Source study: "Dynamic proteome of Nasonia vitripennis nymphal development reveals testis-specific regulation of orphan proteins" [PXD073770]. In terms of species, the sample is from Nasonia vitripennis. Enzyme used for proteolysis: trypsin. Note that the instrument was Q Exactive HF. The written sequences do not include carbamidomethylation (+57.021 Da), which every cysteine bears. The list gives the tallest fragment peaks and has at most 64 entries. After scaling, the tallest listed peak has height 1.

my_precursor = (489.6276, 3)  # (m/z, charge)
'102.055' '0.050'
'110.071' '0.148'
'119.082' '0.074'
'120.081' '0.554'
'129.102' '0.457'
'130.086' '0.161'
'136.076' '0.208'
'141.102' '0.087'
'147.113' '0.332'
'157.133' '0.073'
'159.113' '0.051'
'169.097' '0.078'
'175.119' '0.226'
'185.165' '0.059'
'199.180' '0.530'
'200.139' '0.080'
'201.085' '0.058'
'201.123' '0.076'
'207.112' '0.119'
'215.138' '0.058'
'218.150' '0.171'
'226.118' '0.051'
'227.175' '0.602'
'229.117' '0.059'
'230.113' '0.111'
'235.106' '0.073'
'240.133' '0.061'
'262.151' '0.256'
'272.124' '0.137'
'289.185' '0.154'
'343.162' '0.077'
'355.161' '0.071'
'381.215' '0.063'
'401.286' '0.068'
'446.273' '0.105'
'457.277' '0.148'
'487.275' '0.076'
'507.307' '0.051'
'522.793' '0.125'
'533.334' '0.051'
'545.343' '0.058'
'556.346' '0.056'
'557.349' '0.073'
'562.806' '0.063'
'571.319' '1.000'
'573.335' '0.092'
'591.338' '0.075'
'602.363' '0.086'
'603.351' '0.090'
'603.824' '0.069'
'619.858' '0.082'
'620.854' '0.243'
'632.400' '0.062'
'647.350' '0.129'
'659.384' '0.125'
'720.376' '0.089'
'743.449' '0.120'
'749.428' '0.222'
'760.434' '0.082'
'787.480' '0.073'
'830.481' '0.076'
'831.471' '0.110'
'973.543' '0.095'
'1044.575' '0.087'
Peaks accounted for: {"175.119": "y1 +R", "446.273": "y4 +TIG", "545.343": "y5 +V", "659.384": "y6 +N", "787.480": "y7 +K", "973.543": "y9 +GE", "487.275": "y9++", "1044.575": "y10 +A", "522.793": "y10++", "571.319": "y11++ +P", "381.215": "y11+++", "620.854": "y12++ +V", "227.175": "b2 +IL", "562.806": "y11-NH3++", "199.180": "a2", "226.118": "int(PAG)", "355.161": "int(PAGE)", "102.055": "immonium E"}
Best match: ILVPAGEKNVTIGR (99%)
Molecular formula: C65H115N19O19; Precursor error: -0.5 ppm; Intensity explained: 39%; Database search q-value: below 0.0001; Source protein: Acetyltransferase component of pyruvate dehydrogenase complex (100122952, A0A7M7QK68); Residues: 125-138; Taxon: Nasonia vitripennis; Measured neutral mass: 1465.861 Da